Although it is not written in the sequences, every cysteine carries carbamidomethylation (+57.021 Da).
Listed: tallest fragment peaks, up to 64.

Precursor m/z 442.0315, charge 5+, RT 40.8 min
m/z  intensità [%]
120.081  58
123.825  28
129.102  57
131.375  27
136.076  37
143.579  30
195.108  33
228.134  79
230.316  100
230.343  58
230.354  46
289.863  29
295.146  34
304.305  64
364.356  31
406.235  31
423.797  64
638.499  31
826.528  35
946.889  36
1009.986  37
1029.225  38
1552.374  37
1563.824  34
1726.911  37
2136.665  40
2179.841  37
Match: unidentified
Measured neutral mass: 2205.121 Da

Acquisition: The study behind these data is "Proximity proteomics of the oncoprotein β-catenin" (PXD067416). The biological material was derived from Homo sapiens. Protein cleavage by trypsin. MS/MS on LTQ Orbitrap Velos, fragmentation by HCD.